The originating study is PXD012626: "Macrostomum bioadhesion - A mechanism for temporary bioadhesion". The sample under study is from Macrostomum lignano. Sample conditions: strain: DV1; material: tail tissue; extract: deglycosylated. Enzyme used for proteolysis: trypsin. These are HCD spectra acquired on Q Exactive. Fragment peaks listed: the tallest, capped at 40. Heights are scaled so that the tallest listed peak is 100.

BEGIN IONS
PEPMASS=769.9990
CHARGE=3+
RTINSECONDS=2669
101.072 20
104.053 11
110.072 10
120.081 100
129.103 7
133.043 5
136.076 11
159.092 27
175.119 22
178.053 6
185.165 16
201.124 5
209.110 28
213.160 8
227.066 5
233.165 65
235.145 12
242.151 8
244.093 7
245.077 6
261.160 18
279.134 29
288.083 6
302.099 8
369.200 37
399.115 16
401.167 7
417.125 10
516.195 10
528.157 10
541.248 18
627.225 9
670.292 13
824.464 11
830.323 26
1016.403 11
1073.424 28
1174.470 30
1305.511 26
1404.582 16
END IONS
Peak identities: y1 +R (175.119); y3 +GH (369.200); y5 +GD (541.248); y6 +E (670.292); y7 +C[Carbamidomethyl] (830.323); y8 +W (1016.403); y9 +G (1073.424); y10 +T (1174.470); y11 +M (1305.511); y12 +V (1404.582); b2 +FL (261.160); a2 (233.165); DE-H2O internal (227.066); LQ internal (242.151); QD internal (244.093); DE internal (245.077); DGD internal (288.083); GDE internal (302.099); GDEV internal (401.167); DGDE internal (417.125); immonium Q (101.072); immonium M (104.053); immonium H (110.072); immonium F (120.081); immonium C(cam) (133.043); immonium W (159.092)
Peptide call: FLQDGDEVVMTGWC[Carbamidomethyl]EGDGHR [almost certain, 99%]
PTMs: carbamidomethylation on C14 | Chemical formula: C97H142N28O34S2 | Protein: Fumarylacetoacetase (BOX15_Mlig033367g2, A0A267GRP9) | Residues: 387-406 | Organism: Macrostomum lignano | Observed mass: 2306.975 Da | Stretches of unproven order: F1-L2, Q3-V8, G16-D17, G18-H19